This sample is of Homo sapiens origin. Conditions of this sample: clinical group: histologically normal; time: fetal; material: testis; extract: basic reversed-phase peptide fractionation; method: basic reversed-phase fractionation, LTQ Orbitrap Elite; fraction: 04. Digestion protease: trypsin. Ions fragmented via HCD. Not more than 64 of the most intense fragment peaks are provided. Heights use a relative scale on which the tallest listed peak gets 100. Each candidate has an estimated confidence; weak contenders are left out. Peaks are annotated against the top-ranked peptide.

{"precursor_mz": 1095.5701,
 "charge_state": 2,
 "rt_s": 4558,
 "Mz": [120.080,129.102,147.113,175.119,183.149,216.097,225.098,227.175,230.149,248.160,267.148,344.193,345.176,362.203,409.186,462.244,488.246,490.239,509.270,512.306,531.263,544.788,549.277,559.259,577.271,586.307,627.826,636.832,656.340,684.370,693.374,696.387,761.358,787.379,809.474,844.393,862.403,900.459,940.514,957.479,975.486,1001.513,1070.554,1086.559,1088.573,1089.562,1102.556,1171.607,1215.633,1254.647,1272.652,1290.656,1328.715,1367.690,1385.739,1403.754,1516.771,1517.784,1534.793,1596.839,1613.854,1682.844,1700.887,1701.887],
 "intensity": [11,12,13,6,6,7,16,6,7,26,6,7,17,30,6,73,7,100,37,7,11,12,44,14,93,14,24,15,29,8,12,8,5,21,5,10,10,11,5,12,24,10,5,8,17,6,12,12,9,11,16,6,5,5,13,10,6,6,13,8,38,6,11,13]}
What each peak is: 490.24 -> b5; 577.27 -> b6; 462.24 -> a5; 549.28 -> a6; 1613.85 -> y14; 509.27 -> y4; 362.20 -> y3; 656.34 -> y5; 248.16 -> y2; 975.49 -> b10; 787.38 -> y6; 345.18 -> y3-17; 1088.57 -> b11; 1272.65 -> b13-18; 225.10 -> int(HS); 636.83 -> b13-18^2; 559.26 -> b6-18; 586.31 -> b12-18^2; 147.11 -> y1; 1385.74 -> b14-18; 1534.79 -> b15; 1701.89 -> y15 isotope; 957.48 -> b10-18; 693.37 -> b14-18^2; 129.10 -> y1-18; 1102.56 -> y9; 1171.61 -> b12-18; 544.79 -> b11^2; 1700.89 -> y15; 900.46 -> y7; 120.08 -> imm(F); 1001.51 -> y8; 1403.75 -> b14; 862.40 -> b9; 844.39 -> b9-18; 1215.63 -> y10; 1086.56 -> p-18^2; 1596.84 -> y14-17; 230.15 -> y2-18; 344.19 -> y3-18; 488.25 -> b10^2; 512.31 -> int(PSTLL); 216.10 -> int(NT); 1290.66 -> b13; 409.19 -> int(FFN); 1517.78 -> b15-18 isotope; 1516.77 -> b15-18; 227.18 -> int(LL); 761.36 -> b8; 1070.55 -> b11-18; 1328.72 -> y11
Matches:
1. [Gln->pyro-Glu]-QLGAHSPSTLLTTLMFFNTK - almost certain
Matched intensity: 90%
Protein's organism: Homo sapiens